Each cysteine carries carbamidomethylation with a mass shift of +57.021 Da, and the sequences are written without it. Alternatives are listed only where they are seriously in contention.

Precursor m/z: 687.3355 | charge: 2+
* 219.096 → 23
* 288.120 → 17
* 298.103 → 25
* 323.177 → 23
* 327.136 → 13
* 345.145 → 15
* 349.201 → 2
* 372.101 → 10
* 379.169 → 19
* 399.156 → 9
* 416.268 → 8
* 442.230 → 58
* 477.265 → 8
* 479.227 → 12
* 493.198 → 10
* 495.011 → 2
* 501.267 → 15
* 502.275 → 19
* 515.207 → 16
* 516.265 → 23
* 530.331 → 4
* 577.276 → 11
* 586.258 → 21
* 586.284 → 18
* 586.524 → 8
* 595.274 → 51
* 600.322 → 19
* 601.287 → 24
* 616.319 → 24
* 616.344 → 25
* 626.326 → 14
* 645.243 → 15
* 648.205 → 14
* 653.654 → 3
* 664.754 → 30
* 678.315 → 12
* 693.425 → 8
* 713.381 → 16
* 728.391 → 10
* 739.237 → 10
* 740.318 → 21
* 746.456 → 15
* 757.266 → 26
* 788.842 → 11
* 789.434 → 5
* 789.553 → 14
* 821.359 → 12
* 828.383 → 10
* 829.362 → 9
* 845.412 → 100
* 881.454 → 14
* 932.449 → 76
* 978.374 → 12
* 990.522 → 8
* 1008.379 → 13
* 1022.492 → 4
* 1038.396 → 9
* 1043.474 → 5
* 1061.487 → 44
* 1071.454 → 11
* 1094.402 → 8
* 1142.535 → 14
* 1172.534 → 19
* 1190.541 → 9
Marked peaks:
416.268 → y4
442.230 → b4
586.284 → b6
595.274 → y12²⁺
616.344 → y6
740.318 → b8-H2O
828.383 → y9-NH3
829.362 → b9
845.412 → y9
932.449 → y10
1043.474 → y11-H2O
1061.487 → y11
1172.534 → y12-NH3
Possible peptides:
1) ALQESGGN[Deamidated]AEAAVR: 98%
Modified residues: deamidation on N8
Monoisotopic mass: 1372.6583 Da
Error: -1.3 ppm
Share of listed intensity explained: 39%
Bonds covered: 8 of 13
Precursor neutral mass: 1372.656 Da
Residues whose order the peaks leave open: A1-L2, G7-N8, A11-R14

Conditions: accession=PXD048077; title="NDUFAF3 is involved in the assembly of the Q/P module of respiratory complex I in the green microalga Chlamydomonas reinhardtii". Sample from Chlamydomonas reinhardtii. Conditions of this sample: material: purified mitochondria; extract: immunoprecipitation eluate. The proteins had been digested by trypsin. The mass spectrometer was Q Exactive.